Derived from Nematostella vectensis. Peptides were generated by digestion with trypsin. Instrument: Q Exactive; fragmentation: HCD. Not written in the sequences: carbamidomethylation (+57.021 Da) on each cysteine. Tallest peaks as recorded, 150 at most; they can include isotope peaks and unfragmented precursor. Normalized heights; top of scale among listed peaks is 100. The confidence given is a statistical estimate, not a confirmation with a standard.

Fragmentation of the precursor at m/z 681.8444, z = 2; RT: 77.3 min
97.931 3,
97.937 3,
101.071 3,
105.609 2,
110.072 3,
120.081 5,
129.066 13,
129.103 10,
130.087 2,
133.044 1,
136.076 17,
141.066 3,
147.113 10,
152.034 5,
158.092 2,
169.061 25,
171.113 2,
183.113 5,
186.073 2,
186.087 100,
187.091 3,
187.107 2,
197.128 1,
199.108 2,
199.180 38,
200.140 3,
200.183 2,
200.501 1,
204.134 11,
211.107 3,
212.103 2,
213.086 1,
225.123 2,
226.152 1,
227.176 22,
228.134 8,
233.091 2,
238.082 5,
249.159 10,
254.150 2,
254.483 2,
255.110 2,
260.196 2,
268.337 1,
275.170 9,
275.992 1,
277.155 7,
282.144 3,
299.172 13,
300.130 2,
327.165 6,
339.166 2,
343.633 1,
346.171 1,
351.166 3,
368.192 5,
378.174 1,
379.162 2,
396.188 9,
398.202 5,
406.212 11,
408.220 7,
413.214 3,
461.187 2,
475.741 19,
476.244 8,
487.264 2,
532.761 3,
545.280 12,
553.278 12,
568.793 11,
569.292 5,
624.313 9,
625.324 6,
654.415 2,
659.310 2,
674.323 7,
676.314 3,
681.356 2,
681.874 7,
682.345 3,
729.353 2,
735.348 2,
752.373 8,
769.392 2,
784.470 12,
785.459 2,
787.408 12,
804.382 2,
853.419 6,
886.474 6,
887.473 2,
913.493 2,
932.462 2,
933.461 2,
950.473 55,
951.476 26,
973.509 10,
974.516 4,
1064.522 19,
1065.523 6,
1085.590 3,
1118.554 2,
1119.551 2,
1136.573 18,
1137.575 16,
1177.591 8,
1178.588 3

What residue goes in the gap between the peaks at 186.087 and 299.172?
The gap is 113.085, which matches leucine or isoleucine (L/I), residue mass 113.084.

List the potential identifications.
GQLNPTQAFMAGK - 0.99

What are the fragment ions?
186.087 -> b2, 950.473 -> y9, 951.476 -> y9 13C, 169.061 -> b2-NH3, 475.741 -> y9++, 1064.522 -> y10, 299.172 -> b3, 129.066 -> internal AG, 553.278 -> y5, 204.134 -> y2, 406.212 -> y4, 129.103 -> y1-H2O, 147.113 -> y1, 275.170 -> y3, 624.313 -> y6, 396.188 -> b4-NH3, 228.134 -> internal LN, 476.244 -> y9++ 13C, 752.373 -> y7, 1177.591 -> y11, 1065.523 -> y10 13C, 327.165 -> internal PTQ, 853.419 -> y8, 120.081 -> imm(F), 398.202 -> internal PTQA, 187.091 -> b2 13C, 101.071 -> imm(Q), 1178.588 -> y11 13C, 676.314 -> internal PTQAFM, 413.214 -> b4, 282.144 -> b3-NH3, 532.761 -> y10++, 200.140 -> internal LN-CO, 158.092 -> a2, 130.087 -> y1-NH3, 735.348 -> y7-NH3, 171.113 -> internal PT-CO, 199.108 -> internal PT, 932.462 -> y9-H2O, 187.107 -> y2-NH3, 933.461 -> y9-H2O 13C, 212.103 -> internal NP

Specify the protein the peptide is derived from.
Hydroxysteroid dehydrogenase-like protein 2 (NEMVEDRAFT_v1g184356, A7S138), residues 379 to 391.